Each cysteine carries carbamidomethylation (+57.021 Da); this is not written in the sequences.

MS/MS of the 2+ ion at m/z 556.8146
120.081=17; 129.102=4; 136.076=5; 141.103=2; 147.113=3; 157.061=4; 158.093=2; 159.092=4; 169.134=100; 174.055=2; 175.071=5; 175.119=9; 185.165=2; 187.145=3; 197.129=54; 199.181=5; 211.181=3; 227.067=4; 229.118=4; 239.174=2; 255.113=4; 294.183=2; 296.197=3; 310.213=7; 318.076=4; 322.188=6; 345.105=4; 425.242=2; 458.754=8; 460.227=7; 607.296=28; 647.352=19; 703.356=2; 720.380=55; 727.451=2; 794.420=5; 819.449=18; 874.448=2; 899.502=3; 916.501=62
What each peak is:
mz,ion
120.081,immonium F
158.093,y1-NH3
169.134,a2
175.119,y1
197.129,b2
294.183,b3
296.197,internal VPV
310.213,internal PVI
458.754,y8++
460.227,y4
607.296,y5
703.356,y6-NH3
720.380,y6
819.449,y7
916.501,y8
Rank 1: PVPVIFNNGR
Reliability: 0.99
Elemental formula: C51H81N15O13; Theoretical neutral mass: 1111.6138 Da; Matched intensity: 78%; Backbone bonds with an ion: 6 of 9; Neutral mass: 1111.615 Da; Cleavage: one end was not made by the enzyme; Stretches of unproven order: P1-V2, N7-G9

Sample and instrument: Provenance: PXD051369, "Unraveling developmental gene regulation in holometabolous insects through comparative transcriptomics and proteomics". The sample derives from Bombyx mori. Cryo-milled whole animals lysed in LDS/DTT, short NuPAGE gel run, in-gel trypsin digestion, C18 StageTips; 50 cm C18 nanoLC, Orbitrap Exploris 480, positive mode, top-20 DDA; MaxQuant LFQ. The protein sample was treated with trypsin for digestion. Fragmentation was carried out by HCD, with Orbitrap Exploris 480 as the instrument.